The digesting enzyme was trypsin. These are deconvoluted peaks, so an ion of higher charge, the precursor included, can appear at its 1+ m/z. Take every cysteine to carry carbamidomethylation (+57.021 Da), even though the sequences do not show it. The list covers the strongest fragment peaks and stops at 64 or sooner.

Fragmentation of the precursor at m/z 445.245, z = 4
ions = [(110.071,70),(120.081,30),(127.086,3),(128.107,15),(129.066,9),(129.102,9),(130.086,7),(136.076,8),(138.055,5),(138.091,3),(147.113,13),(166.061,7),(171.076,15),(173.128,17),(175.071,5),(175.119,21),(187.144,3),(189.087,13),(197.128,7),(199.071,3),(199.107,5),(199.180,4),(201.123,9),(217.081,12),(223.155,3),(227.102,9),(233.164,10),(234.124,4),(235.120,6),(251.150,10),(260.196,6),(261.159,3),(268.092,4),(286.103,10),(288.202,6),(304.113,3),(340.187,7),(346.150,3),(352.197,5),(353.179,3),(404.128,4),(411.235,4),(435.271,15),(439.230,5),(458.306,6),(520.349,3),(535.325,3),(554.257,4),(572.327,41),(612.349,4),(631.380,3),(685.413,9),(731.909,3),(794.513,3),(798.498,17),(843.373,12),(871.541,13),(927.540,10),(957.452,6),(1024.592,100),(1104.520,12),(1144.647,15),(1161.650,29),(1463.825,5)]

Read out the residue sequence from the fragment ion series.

Neutral mass 1776.951 Da (precursor m/z 445.245, 4+).

y series (read from the C-terminus; start 19.018, water plus a proton):
y1 175.119: +156.101 = R
y2 288.202: +113.083 = L/I
y3 435.271: +147.069 = F
y4 572.327: +137.056 = H
y5 685.413: +113.086 = L/I
y6 798.498: +113.085 = L/I
y7 927.540: +129.042 = E
y8 1024.592: +97.052 = P
y9 1161.650: +137.058 = H
From the last y ion up to MH+: 616.31 = residues left unassigned

Reading, N- to C-terminus: [616.31]HPELLHFLR (unresolved stretches are given as masses). Any L could be I.

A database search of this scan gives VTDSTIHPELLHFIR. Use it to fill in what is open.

The gap of 616.31 is VTDSTI, calculated 616.307.
Its calculated mass is 1776.952 Da, and the precursor gives 1776.951.

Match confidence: 99%
Interpreted peaks: 110.071 = imm. H, 120.081 = imm. F, 171.076 = int ST-18, 173.128 = a2, 175.119 = y1, 189.087 = int ST, 199.071 = int TD-18, 199.107 = int PE-28, 201.123 = b2, 217.081 = int TD, 223.155 = int IH-28, 227.102 = int PE, 233.164 = int FI-28, 235.120 = int HP, 251.150 = int IH, 261.159 = int FI, 286.103 = int TDS-18, 288.202 = y2, 304.113 = int TDS, 340.187 = int PEL, 352.197 = int TIH, 435.271 = y3, 439.230 = int STIH, 572.327 = y4, 685.413 = y5, 731.909 = y12^2+, 798.498 = y6, 927.540 = y7, 1024.592 = y8, 1161.650 = y9